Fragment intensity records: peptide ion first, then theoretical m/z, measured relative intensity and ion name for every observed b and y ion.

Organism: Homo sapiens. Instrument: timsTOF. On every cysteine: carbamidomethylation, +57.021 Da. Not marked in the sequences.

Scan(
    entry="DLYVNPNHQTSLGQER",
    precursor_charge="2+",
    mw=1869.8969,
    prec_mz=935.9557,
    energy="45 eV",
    mz_array=[304.16, 392.18, 489.24, 491.25, 790.41, 918.46, 953.45, 1055.52, 1182.55, 1266.62],
    intensity_array=[65, 83, 87, 70, 90, 73, 14, 13, 66, 100],
    assignment=["y2+", "b3+", "y4+", "b4+", "y7+", "y8+", "b8+", "y9+", "b10+", "y11+"]
)

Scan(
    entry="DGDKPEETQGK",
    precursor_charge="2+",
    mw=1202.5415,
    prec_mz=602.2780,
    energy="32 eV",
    mz_array=[288.08, 513.23, 771.32, 788.38, 1057.44],
    intensity_array=[66, 55, 100, 34, 84],
    assignment=["b3+", "b5+", "b7+", "y7+", "b10+"]
)

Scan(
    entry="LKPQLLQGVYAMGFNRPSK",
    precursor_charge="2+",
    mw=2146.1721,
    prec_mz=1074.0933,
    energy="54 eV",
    mz_array=[467.30, 487.30, 580.38, 601.34, 693.47, 805.43, 821.52, 878.55, 977.61, 1007.51, 1170.57, 1269.64, 1326.66, 1454.72],
    intensity_array=[78, 100, 69, 47, 61, 65, 53, 61, 89, 40, 51, 44, 64, 10],
    assignment=["b4+", "y4+", "b5+", "y5+", "b6+", "y7+", "b7+", "b8+", "b9+", "y9+", "y10+", "y11+", "y12+", "y13+"]
)

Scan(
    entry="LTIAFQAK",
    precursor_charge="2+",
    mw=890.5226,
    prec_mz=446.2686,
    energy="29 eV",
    mz_array=[218.15, 346.21, 493.28, 564.31, 677.40, 778.45],
    intensity_array=[12, 44, 100, 92, 73, 60],
    assignment=["y2+", "y3+", "y4+", "y5+", "y6+", "y7+"]
)

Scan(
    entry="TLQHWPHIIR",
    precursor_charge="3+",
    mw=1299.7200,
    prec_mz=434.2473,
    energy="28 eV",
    mz_array=[269.68, 288.20, 333.67, 401.29, 411.24, 479.77, 480.26, 507.27, 538.35, 635.40, 666.34, 821.48, 958.54],
    intensity_array=[69, 49, 61, 87, 36, 42, 68, 32, 62, 100, 22, 33, 27],
    assignment=["y4++", "y2+", "b5++", "y3+", "y6++", "y7++", "b4+", "b8++", "y4+", "y5+", "b5+", "y6+", "y7+"]
)

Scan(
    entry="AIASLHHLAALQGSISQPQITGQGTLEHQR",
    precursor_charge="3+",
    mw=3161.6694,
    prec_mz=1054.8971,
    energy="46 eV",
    mz_array=[613.85, 682.36, 730.40, 732.88, 742.42, 785.94, 796.91, 840.43, 843.48, 914.52, 1025.51, 1464.76, 1483.84],
    intensity_array=[39, 5, 48, 100, 30, 27, 39, 23, 17, 39, 11, 19, 14],
    assignment=["b12++", "y5+", "b7+", "y13++", "b15++", "b16++", "y14++", "y15++", "b8+", "b9+", "y9+", "y13+", "b15+"]
)